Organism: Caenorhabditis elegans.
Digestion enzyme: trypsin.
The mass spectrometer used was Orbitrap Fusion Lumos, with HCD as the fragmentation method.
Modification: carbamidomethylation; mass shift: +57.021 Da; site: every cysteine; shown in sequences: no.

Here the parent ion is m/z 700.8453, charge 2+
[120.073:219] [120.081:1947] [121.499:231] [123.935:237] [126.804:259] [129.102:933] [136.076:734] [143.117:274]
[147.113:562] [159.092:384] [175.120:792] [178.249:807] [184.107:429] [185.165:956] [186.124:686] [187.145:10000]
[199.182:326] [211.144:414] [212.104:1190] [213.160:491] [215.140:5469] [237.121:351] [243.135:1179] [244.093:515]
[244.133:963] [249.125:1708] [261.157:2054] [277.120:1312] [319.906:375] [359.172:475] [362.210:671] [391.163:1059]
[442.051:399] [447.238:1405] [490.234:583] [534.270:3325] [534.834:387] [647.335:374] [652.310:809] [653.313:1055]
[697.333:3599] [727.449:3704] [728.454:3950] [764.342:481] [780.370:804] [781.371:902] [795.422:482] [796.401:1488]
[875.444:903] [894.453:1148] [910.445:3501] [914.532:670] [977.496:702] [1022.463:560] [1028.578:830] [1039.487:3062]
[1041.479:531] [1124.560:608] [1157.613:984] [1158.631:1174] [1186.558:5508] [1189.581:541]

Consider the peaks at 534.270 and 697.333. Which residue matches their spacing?
The separation is 163.063, consistent with tyrosine (Y) at residue mass 163.063.

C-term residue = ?
Lysine [K].

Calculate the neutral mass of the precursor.
The neutral mass is 1399.676 Da, from (m/z − 1.00728) × 2.

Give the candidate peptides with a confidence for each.
TLFENVYSWNK (very high)

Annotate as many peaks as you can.
y1: 147.113
y2: 261.157
y3: 447.238
y4: 534.270
y5: 697.333
y6: 796.401
y7: 910.445
y8: 1039.487
y9: 1186.558
b2: 215.140
b3: 362.210
y1-H2O: 129.102
y2-NH3: 244.133
y8-NH3: 1022.463
a2: 187.145
internal EN: 244.093
internal FE-CO: 249.125
internal FE: 277.120
internal FEN: 391.163
internal FENV: 490.234
F immonium: 120.081
Y immonium: 136.076
W immonium: 159.092